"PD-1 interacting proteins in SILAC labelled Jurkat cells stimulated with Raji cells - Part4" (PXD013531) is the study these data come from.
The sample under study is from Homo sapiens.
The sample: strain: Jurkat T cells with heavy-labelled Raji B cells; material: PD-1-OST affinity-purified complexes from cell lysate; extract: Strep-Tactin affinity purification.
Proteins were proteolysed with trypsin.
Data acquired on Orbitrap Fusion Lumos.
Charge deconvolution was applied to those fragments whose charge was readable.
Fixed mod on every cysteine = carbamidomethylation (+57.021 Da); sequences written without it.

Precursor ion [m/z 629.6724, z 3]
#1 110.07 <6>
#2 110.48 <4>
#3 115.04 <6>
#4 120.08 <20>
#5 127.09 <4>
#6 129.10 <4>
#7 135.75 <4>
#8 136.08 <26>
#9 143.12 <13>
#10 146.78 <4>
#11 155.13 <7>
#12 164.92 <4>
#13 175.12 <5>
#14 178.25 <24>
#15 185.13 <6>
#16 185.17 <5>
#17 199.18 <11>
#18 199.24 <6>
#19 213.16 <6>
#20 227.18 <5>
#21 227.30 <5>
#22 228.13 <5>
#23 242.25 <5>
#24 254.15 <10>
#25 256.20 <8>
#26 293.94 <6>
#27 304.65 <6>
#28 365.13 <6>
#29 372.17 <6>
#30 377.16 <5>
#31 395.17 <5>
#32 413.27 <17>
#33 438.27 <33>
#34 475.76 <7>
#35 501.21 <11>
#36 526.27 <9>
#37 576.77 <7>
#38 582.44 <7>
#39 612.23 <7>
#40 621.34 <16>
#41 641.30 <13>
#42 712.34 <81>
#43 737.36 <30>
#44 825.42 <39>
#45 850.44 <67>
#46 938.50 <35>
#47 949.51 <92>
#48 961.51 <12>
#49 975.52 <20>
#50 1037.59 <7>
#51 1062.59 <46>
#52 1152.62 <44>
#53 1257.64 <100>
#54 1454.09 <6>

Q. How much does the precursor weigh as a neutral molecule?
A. 1885.995 Da, found by subtracting 1.00728 from the m/z and multiplying the difference by 3.

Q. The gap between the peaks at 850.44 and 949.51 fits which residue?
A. For a gap of 99.07, the match is valine (V), with residue mass 99.07.

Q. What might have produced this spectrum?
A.
1. K(+8.01)EQDDLLVLLADQDQK(+8.01) (secure)

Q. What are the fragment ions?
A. b8 at 949.51, y6 at 712.34, b7 at 850.44, b9 at 1062.59, y7 at 825.42, y8 at 938.50, b6 at 737.36, y5 at 641.30, internal LL-CO at 199.18, y4 at 526.27, y1 at 155.13, internal LV at 213.16, internal LA at 185.13, internal LV-CO at 185.17, internal LL at 227.18

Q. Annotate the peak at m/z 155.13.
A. At m/z 155.13 the ion is y1, which denotes the last residue (K), charge 1+.

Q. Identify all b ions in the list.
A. b6, b7, b8 and b9.

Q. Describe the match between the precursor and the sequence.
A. Computed m/z 629.6729, giving -0.7 ppm error.

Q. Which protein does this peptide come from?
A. General vesicular transport factor p115 (USO1, O60763), residues 904 to 919.